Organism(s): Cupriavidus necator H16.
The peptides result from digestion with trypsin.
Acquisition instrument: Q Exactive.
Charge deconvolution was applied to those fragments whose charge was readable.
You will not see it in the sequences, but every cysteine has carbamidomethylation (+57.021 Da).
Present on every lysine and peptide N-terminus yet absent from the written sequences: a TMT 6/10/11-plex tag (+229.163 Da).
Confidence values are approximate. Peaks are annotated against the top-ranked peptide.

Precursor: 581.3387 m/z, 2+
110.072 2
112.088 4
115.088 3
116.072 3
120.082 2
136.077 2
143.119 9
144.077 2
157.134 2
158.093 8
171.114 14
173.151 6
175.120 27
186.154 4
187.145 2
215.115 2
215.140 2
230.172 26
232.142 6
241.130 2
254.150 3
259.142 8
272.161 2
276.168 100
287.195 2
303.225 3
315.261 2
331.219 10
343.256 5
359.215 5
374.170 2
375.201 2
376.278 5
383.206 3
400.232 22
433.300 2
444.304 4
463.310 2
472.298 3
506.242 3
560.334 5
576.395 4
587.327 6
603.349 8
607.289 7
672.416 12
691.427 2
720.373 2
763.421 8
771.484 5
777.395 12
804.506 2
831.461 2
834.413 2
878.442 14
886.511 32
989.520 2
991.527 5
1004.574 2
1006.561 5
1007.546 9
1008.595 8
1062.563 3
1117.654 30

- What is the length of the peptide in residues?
  Residue count: 8.

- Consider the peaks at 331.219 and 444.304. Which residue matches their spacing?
  They sit 113.085 apart, and that matches leucine or isoleucine (L/I) (residue mass 113.084).

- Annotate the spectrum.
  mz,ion
175.120,y1
276.168,y2
603.349,y5
831.461,y7
331.219,b1
444.304,b2
672.416,b4
771.484,b5
886.511,b6
158.093,y1-NH3
259.142,y2-NH3
374.170,y3-NH3
303.225,a1
112.088,immonium R-NH3
230.172,cleaved tag

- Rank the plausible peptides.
  TLDIVDTR
How sure: 0.99